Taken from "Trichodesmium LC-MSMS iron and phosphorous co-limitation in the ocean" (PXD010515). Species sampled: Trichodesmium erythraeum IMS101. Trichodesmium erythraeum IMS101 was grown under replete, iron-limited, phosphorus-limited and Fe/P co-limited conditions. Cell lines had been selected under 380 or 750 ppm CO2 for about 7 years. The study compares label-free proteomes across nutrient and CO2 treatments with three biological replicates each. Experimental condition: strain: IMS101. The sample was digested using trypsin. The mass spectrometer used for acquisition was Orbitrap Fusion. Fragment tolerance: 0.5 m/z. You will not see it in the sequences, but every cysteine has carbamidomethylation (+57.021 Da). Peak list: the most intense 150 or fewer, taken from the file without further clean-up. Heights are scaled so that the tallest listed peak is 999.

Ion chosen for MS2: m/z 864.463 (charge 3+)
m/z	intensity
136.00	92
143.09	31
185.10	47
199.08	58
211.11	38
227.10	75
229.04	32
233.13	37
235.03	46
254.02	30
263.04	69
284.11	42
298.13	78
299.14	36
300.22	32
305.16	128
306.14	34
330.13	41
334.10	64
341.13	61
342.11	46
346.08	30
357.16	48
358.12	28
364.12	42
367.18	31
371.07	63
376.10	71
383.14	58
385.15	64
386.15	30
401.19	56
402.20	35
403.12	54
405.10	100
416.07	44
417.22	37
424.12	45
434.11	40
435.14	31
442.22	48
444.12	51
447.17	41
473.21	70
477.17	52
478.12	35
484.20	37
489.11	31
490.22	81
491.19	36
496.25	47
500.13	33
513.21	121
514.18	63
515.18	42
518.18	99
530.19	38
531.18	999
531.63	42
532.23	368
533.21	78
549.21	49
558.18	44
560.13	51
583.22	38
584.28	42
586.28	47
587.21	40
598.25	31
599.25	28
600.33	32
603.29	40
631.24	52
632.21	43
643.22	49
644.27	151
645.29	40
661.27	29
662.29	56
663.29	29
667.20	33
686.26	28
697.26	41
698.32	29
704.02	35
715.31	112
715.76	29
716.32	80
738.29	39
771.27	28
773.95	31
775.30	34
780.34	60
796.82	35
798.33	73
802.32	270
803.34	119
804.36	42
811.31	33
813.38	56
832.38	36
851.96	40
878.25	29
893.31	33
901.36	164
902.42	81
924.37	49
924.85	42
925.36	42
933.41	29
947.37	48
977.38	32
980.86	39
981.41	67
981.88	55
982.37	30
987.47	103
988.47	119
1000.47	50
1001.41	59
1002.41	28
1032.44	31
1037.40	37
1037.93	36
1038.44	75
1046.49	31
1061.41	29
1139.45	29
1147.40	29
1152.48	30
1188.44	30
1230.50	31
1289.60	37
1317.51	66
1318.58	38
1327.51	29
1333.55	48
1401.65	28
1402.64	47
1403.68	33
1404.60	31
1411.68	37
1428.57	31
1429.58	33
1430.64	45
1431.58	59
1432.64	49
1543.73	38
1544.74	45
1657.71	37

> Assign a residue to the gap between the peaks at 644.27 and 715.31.
Observed difference: 71.04. Matching residue: alanine (A). Residue mass: 71.04.

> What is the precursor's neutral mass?
2590.367 Da, calculated as (m/z − 1.00728) × 3.

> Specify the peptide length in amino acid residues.
24 residues.

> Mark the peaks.
y3+ +GTK at 305.16, y4+ +E at 434.11, y5+ +P at 531.18, y6+ +I at 644.27, y7+ +A at 715.31, y8+ +S at 802.32, y9+ +V at 901.36, y10+ +V at 1000.47, y17++ at 924.37, b2+ +AA at 143.09, b4+ +FD at 405.10, b5+ +L at 518.18, b6+ +L at 631.24, b9+ +LSR at 987.47, b13+ at 1428.57, y5-H2O+ at 513.21, y7-H2O+ at 697.26, b5-H2O+ at 500.13, b8-H2O+ at 813.38, a5+ at 490.22, immonium Y at 136.00, y6+ isotope at 645.29, y8+ isotope at 803.34, y9+ isotope at 902.42, b13+ isotope at 1429.58

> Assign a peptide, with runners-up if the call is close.
AAFDLLLSRPENTYVVSAIPEGTK (99%)